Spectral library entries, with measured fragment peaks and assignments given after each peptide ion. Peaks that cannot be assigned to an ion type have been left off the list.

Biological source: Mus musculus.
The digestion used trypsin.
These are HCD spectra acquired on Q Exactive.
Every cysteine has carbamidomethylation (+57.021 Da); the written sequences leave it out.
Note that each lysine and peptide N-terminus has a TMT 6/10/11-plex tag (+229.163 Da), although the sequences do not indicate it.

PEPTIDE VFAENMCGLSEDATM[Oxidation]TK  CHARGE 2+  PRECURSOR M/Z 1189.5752
102.056(1%) <immonium E>,
120.081(5%) <immonium F>,
230.170(100%) <intact tag>,
301.244(26%) <a1+>,
329.239(40%) <b1+>,
376.276(26%) <y1+>,
448.312(6%) <a2+>,
460.297(2%) <y2-NH3+>,
476.307(25%) <b2+>,
477.325(12%) <y2+>,
519.349(3%) <a3+>,
547.344(14%) <b3+>,
560.361(13%) <y3-CH4SO+>,
648.391(4%) <a4+>,
661.409(5%) <y4-CH4SO+>,
676.386(14%) <b4+>,
732.445(16%) <y5-CH4SO+>,
762.435(3%) <a5+>,
790.430(17%) <b5+>,
796.443(2%) <y5+>,
847.474(4%) <y6-CH4SO+>,
893.474(2%) <a6+>,
921.470(6%) <b6+>,
976.515(2%) <y7-CH4SO+>,
1053.505(2%) <a7+>,
1063.547(5%) <y8-CH4SO+>,
1081.500(3%) <b7+>,
1138.523(2%) <b8+>,
1157.580(5%) <p-CH4SO++>,
1158.080(8%) <p-CH4SO++ M+1>,
1233.649(3%) <y10-CH4SO+>,
1251.603(2%) <b9+>,
1582.712(2%) <b12+>
Conf.: 99%

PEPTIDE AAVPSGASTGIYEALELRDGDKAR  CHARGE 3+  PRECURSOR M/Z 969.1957
136.076(2%) <immonium Y>,
175.119(9%) <y1+>,
230.170(43%) <intact tag>,
242.114(2%) <internal-PSG>,
246.156(2%) <y2+>,
273.213(16%) <a1+>,
301.208(46%) <b1+>,
313.151(2%) <internal-PSGA>,
344.250(18%) <a2+>,
372.245(100%) <b2+>,
388.235(2%) <y5++>,
429.302(1%) <internal-KA>,
443.319(21%) <a3+>,
471.314(54%) <b3+>,
571.334(3%) <y8-H2O++>,
580.341(6%) <y8++>,
586.387(4%) <y3-NH3+>,
603.414(38%) <y3+>,
655.396(1%) <b5+>,
712.418(2%) <b6+>,
727.922(1%) <y11-H2O++>,
728.416(1%) <y11-NH3++>,
736.922(6%) <y11++>,
775.463(18%) <y5+>,
783.459(2%) <b7+>,
873.471(2%) <y6-NH3+>,
890.491(3%) <y6+>,
963.195(5%) <p-H2O+++>,
1066.064(2%) <b19++>,
1066.567(4%) <b19++ M+1>,
1141.646(2%) <b11+>,
1152.089(3%) <b21++>,
1169.619(2%) <y20++>,
1209.134(5%) <y21-H2O++>,
1209.635(9%) <y21-NH3++>,
1218.142(16%) <y21++>,
1303.192(2%) <y23++>,
1303.691(5%) <y23++ M+1>
Conf.: 98%